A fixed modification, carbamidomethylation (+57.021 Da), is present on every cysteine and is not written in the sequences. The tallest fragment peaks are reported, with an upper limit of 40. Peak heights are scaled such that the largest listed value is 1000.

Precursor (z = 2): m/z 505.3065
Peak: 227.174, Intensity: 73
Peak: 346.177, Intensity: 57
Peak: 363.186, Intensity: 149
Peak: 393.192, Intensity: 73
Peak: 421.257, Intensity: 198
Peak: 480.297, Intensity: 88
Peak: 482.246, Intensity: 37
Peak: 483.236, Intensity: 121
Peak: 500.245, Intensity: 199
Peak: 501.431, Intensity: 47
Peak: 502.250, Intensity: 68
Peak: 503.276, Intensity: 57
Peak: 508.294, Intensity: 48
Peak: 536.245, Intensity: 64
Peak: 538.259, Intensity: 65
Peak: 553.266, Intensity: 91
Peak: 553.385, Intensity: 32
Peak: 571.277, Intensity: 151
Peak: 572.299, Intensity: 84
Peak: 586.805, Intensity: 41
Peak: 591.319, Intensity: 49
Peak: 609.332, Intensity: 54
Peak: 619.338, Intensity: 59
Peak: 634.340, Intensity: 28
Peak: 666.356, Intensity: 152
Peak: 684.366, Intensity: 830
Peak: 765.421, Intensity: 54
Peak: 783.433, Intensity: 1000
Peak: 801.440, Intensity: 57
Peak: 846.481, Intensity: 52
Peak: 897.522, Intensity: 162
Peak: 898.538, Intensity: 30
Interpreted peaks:
y3 +SEK 363.19
y4 +H 500.25
y5 +A 571.28
y6 +L 684.37
y7 +V 783.43
b2 +LI 227.17
y5-H2O 553.27
y6-H2O 666.36
y7-H2O 765.42
int. VLAH 421.26
Leading candidate: LIVLAHSEK (confident)
Mass error: +1.6 ppm; Bond coverage: 5 of 8; Protein: NAD(P)H dehydrogenase [quinone] 1 (Nqo1, Q64669); Position in protein: 7-15; Organism: Mus musculus; Measured neutral mass: 1008.598 Da; Specificity: one end was not made by the enzyme; Residues the ladder does not order: S7-K9

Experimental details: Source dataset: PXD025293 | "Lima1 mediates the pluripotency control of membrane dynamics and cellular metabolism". The sample was obtained from Mus musculus. Sample conditions: treatment: proximity-dependent biotinylation of Lima1 interactors; extract: anti-biotin antibody enrichment of biotinylated peptides. Digestion enzyme: trypsin. Instrument: timsTOF Pro. Charge deconvolution was applied to those fragments whose charge was readable.